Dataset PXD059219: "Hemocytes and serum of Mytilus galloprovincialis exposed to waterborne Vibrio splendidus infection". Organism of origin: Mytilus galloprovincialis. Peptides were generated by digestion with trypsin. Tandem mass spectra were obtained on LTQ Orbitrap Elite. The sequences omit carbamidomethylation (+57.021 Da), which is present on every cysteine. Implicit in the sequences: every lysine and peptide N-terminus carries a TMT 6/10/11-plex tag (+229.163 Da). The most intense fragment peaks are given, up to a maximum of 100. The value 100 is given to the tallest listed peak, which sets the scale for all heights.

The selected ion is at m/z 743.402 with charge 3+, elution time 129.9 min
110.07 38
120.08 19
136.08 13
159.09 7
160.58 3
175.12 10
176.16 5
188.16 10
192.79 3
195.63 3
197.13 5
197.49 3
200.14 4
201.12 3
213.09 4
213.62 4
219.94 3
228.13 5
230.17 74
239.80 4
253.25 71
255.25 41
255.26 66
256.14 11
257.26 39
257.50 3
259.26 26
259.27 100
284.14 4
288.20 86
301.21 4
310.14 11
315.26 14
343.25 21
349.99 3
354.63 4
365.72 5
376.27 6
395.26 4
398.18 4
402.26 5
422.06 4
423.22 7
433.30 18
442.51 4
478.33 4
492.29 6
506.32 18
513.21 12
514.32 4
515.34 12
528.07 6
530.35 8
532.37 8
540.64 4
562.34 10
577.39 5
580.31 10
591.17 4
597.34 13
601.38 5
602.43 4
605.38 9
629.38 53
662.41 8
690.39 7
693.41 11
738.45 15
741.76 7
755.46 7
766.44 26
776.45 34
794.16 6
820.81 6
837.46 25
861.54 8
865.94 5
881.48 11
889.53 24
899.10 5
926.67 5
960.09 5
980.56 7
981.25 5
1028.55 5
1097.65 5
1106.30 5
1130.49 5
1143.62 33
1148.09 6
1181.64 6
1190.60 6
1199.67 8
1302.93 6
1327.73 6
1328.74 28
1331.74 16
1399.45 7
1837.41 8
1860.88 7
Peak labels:
  376.27 y1+ +K
  433.30 y2+ +G
  562.34 y3+ +E
  690.39 y4+ +Q
  837.46 y5+ +F
  301.21 b1+ +A
  402.26 b2+ +T
  515.34 b3+ +L
  629.38 b4+ +N
  766.44 b5+ +H
  601.38 a4+
  738.45 a5+
  110.07 H immonium
  120.08 F immonium
  159.09 W immonium
  230.17 whole tag
ID: ATLNHPWNDLFQEGK - confident, 99%
Modified residues: only the fixed ones | Chemical formula: C96[13C]8H156N24[15N]2O28 | Calculated monoisotopic mass: 2227.1791 Da | Share of listed intensity explained: 24% | Source protein: Uncharacterized protein (MGAL_10B066940, A0A8B6E6J3) | Location: 64-78 | Species: Mytilus galloprovincialis | Neutral mass: 2227.184 Da
Likely co-fragmented peptide: IYVGNLPPDIR [z=2] - y1+ 175.12, y2+ 288.20, b2+ 506.32, y5+ 597.34, b3+ 605.38, b4+ 662.41, b5+ 776.45, y8+ 881.48, b6+ 889.53, y9+ 980.56, y10+ 1143.62